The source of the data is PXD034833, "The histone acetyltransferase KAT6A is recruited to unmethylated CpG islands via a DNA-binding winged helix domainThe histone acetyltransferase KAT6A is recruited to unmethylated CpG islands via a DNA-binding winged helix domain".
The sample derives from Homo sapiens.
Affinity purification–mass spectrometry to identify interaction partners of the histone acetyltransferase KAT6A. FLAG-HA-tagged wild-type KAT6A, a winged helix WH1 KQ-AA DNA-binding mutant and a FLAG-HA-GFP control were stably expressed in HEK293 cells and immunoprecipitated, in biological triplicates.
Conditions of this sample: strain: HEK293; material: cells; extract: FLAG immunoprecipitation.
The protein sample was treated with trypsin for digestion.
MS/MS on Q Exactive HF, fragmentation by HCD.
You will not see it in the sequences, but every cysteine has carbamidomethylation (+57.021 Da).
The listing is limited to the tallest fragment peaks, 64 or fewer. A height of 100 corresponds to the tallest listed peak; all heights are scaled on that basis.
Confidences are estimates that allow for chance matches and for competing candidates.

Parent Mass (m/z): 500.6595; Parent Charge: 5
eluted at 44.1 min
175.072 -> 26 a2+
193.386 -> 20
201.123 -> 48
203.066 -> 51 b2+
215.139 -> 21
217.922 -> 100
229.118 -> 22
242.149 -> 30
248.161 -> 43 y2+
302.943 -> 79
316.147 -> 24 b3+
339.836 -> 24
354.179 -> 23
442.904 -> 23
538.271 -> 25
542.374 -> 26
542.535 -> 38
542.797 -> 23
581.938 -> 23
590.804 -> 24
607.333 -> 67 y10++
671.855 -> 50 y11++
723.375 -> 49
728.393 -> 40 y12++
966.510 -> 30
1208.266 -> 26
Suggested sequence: SDLQNKTQELETTQKHLQETK
Posterior probability: 0.90
PTMs: none; Elemental formula: C104H175N31O40; Calculated mass: 2498.2613 Da; Error: -0.1 ppm; Explained intensity: 31%; Bond coverage: 6 of 20; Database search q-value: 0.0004; Observed mass: 2498.261 Da; Order taken from the database: S1-D2, Q4-E9, T12-E19, T20-K21